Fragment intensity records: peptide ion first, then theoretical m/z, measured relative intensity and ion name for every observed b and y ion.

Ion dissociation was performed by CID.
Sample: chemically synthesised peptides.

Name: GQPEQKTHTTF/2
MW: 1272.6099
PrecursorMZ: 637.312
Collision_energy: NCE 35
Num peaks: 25
186.087 1 b2
267.134 1 y2
283.140 1 b3
368.182 1 y3
385.196 1 b7^2
412.183 2 b4
431.725 1 y7^2
453.725 3 b8^2
496.246 1 y8^2
504.249 5 b9^2
505.241 2 y4
540.241 1 b5
544.772 100 y9^2
554.773 5 b10^2
606.288 5 y5
608.801 1 y10^2
668.336 1 b6
734.383 2 y6
769.384 1 b7
862.442 3 y7
906.443 3 b8
991.484 1 y8
1007.490 1 b9
1088.537 13 y9
1108.538 1 b10

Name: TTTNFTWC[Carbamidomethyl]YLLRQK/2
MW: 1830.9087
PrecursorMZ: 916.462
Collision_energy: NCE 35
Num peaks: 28
275.171 2 y2
304.150 1 b3
418.193 4 b4
431.272 27 y3
544.357 30 y4
565.262 10 b5
634.334 6 y9^2
657.441 42 y5
666.309 4 b6
707.869 14 y10^2
764.890 40 y11^2
779.380 13 b12^2
815.414 100 y12^2
820.504 31 y6
843.409 6 b13^2
852.389 39 b7
980.535 59 y7
1012.419 3 b8
1166.614 56 y8
1175.483 4 b9
1267.662 65 y9
1288.567 6 b10
1401.651 4 b11
1414.730 25 y10
1528.773 6 y11
1557.752 18 b12
1629.821 4 y12
1685.810 7 b13

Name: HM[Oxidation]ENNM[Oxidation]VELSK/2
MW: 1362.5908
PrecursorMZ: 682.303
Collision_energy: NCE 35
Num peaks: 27
234.145 25 y2
285.102 29 b2
288.174 1 y5^2
321.619 1 b5^2
347.229 31 y3
395.136 8 b6^2
414.144 9 b3
444.671 5 b7^2
476.271 44 y4
509.192 11 b8^2
528.187 5 b4
540.255 4 y9^2
565.734 13 b9^2
575.340 33 y5
609.250 18 b10^2
613.773 98 y10^2
642.230 75 b5
722.375 5 y6
789.265 26 b6
836.418 8 y7
888.334 25 b7
950.461 26 y8
1017.376 53 b8
1079.504 100 y9
1130.460 45 b9
1217.493 23 b10
1226.539 26 y10

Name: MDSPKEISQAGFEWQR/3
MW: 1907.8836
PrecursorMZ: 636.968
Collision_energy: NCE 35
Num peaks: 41
245.132 1 y3^2
247.075 12 b2
303.178 13 y2
309.653 2 y4^2
334.107 17 b3
383.188 14 y5^2
401.194 3 b7^2
411.698 21 y6^2
431.159 1 b4
447.217 22 y7^2
489.257 60 y3
508.740 25 b9^2
511.246 11 y8^2
544.258 71 b10^2
554.762 15 y9^2
559.254 3 b5
572.769 39 b11^2
611.304 4 y10^2
618.299 72 y4
646.303 15 b12^2
675.826 3 y11^2
688.297 2 b6
710.824 55 b13^2
739.873 1 y12^2
765.368 44 y5
788.399 12 y13^2
801.381 11 b7
803.864 18 b14^2
822.389 100 y6
831.915 34 y14^2
867.893 46 b15^2
888.413 12 b8
889.429 31 y15^2
893.426 32 y7
1016.472 12 b9
1021.485 1 y8
1087.509 12 b10
1108.517 2 y9
1144.530 11 b11
1291.599 1 b12
1420.641 1 b13

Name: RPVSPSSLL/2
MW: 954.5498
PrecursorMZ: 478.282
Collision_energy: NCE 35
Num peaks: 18
245.186 7 y2
254.161 2 b2
269.161 1 b5^2
312.677 1 b6^2
332.218 2 y3
353.230 6 b3
356.193 6 b7^2
412.735 100 b8^2
419.250 1 y4
440.262 9 b4
516.303 8 y5
537.314 1 b5
603.335 5 y6
624.346 5 b6
702.403 1 y7
711.378 31 b7
799.456 1 y8
824.462 33 b8

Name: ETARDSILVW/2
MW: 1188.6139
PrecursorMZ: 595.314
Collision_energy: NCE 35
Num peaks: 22
205.097 42 y1
231.098 1 b2
287.135 1 b5^2
302.135 1 b3
304.166 22 y2
387.193 1 b7^2
417.250 8 y3
443.735 14 b8^2
444.751 4 y7^2
458.236 2 b4
493.269 72 b9^2
530.334 3 y4
573.263 17 b5
617.366 1 y5
660.295 1 b6
732.393 1 y6
773.379 13 b7
886.463 40 b8
888.494 1 y7
959.531 1 y8
985.531 100 b9
1060.579 1 y9

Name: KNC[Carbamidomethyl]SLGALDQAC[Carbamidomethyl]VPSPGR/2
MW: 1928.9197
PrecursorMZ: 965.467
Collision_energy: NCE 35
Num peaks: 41
329.193 13 y3
403.176 3 b3
416.225 5 y4
480.234 2 b9^2
486.240 1 y9^2
490.208 2 b4
513.278 100 y5
544.264 1 b10^2
600.296 1 y11^2
603.292 12 b5
612.346 26 y6
660.313 6 b6
664.325 1 y13^2
709.332 1 b13^2
731.350 13 b7
764.383 3 y15^2
772.377 35 y7
801.374 3 b15^2
843.414 31 y8
844.398 30 y16^2
844.435 30 b8
878.411 3 b17^2
901.420 24 y17^2
959.461 6 b9
971.473 62 y9
1086.500 66 y10
1087.520 22 b10
1158.557 21 b11
1199.584 47 y11
1270.621 28 y12
1318.588 11 b12
1327.642 88 y13
1417.656 80 b13
1440.726 18 y14
1514.709 2 b14
1527.758 12 y15
1601.741 17 b15
1687.789 12 y16
1698.794 1 b16
1755.815 1 b17
1801.832 5 y17

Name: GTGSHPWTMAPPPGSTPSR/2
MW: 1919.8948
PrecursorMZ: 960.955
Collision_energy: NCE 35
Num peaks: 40
303.130 1 b4
359.204 2 y3
440.189 14 b5
448.235 1 y9^2
460.251 2 y4
513.727 1 b10^2
537.242 2 b6
547.283 1 y5
549.274 1 y11^2
562.253 1 b11^2
604.305 2 y6
659.306 2 b13^2
692.838 1 y13^2
701.358 5 y7
723.321 8 b7
731.333 1 b15^2
741.364 3 y14^2
798.410 9 y8
809.893 4 y15^2
824.369 5 b8
830.383 3 b17^2
881.920 5 y17^2
895.463 100 y9
932.444 4 y18^2
955.409 1 b9
966.500 12 y10
1026.446 64 b10
1097.541 16 y11
1123.499 7 b11
1198.589 11 y12
1220.552 2 b12
1317.604 1 b13
1374.626 1 b14
1384.668 7 y13
1461.658 1 b15
1481.721 59 y14
1562.706 3 b16
1618.779 1 y15
1659.758 1 b17
1746.790 2 b18